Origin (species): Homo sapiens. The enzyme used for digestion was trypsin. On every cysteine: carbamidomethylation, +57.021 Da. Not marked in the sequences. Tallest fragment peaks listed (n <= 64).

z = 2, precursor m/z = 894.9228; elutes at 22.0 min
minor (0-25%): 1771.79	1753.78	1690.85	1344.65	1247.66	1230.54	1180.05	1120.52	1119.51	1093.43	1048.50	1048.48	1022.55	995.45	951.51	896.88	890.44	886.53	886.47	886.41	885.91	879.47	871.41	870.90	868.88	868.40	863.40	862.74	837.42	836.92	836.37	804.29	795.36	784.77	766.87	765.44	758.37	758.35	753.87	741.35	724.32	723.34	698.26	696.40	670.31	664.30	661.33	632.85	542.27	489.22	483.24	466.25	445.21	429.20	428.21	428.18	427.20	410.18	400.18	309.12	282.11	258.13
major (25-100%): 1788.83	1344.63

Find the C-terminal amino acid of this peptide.
Lysine, i.e. K.

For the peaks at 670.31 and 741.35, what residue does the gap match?
The interval measures 71.04 and matches alanine (A), residue mass 71.04.

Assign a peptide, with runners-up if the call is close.
- QQSTPQAANS(ph)PPNLGAK (99%)

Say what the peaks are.
b4-H2O = 427.20 | b4-NH3 = 428.18 | b4 = 445.21 | y9++ = 489.22 | y13-NH3++ = 664.30 | b6 = 670.31 | y7 = 696.40 | y14++ = 723.34 | b7-NH3 = 724.32 | b7 = 741.35 | y15-NH3++ = 758.35 | b8-NH3 = 795.36 | y8 = 863.40 | y9-H3PO4 = 879.47 | precursor-H2O++ = 885.91 | precursor-NH3++ = 886.41 | b10-H3PO4 = 995.45 | y10 = 1048.48 | b10 = 1093.43 | y11 = 1119.51 | y11 isotope = 1120.52 | y12-NH3 = 1230.54 | y13 = 1344.63 | precursor = 1788.83